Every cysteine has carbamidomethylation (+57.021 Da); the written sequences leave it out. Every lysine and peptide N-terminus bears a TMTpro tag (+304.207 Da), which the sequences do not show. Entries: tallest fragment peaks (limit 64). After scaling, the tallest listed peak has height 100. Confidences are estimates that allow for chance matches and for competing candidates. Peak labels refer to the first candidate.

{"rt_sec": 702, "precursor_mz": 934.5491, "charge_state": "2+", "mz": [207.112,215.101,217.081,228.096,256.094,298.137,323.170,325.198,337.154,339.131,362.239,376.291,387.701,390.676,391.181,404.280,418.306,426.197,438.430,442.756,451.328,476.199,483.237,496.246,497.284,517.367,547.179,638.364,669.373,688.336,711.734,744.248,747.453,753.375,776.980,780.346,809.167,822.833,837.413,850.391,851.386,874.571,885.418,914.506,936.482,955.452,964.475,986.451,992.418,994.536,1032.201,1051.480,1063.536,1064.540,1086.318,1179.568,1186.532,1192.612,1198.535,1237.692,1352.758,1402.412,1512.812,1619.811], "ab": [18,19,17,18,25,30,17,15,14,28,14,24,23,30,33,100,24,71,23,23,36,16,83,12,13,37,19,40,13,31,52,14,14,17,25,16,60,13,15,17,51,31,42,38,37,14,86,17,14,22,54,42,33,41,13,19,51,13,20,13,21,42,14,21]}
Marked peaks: [(451.33, "y(1) +K"), (994.54, "y(6)"), (404.28, "b(1) +V"), (517.37, "b(2) +I"), (874.57, "b(5) +PLF"), (376.29, "a(1)")]
Potential peptides: {"VIPLFTPQCGK": "strong"}
Modifications: only the fixed ones; Monoisotopic mass: 1867.0887 Da; Mass error: -2.7 ppm; Neutral mass: 1867.084 Da; Stretches of unproven order: P3-F5, T6-G10

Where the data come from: This one is from Homo sapiens. Sample details: run type: fraction series; material: spinal cord tissue; extract: high-pH reversed-phase peptide fraction; fraction: 49. The enzyme used for digestion was trypsin. MS/MS on Orbitrap Astral, fragmentation by HCD.